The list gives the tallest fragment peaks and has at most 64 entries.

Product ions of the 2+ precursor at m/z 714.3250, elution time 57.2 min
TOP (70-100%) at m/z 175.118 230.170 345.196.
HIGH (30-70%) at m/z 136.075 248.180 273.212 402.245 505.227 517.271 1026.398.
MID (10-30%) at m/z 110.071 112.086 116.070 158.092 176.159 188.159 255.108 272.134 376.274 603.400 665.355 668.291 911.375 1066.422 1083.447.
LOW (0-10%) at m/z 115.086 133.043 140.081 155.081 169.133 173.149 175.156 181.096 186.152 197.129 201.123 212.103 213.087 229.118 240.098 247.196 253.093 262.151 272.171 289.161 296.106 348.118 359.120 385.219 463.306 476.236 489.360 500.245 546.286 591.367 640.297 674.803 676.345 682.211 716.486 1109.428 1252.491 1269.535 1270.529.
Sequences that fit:
* (tmt)-N(deam)C(cam)YQDDINR 99%
PTMs: a TMT 6/10/11-plex tag on the N-terminus, deamidation on N1 and carbamidomethylation on C2
Formula: C55[13C]4H91N16[15N]O22S
Bonds covered: 7 of 8
Neutral mass: 1426.635 Da
Order not fixed by the main ion series: Q4-D5
Matched peaks:
ion	m/z
y1 +R	175.12
y2 +N	289.16
y3 +I	402.25
y4 +D	517.27
y8	1083.45
b1 +(tmt)-N(deam)	345.20
b2 +C(cam)	505.23
b3 +Y	668.29
b5 +QD	911.38
b6 +D	1026.40
y1-NH3	158.09
y2-NH3	272.13
y3-NH3	385.22
y4-NH3	500.25
y8-NH3	1066.42
a3	640.30
internal DI-CO	201.12
internal DI	229.12
internal QDD	359.12
imm R-NH3	112.09
imm C(cam)	133.04
imm Y	136.08
intact tag	230.17

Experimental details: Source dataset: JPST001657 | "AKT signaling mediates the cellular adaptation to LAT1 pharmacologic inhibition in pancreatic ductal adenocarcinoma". Sample organism: Homo sapiens. Conditions of this sample: strain: MIA PaCa-2; material: cells. The protease here was trypsin. Acquisition instrument: Q Exactive.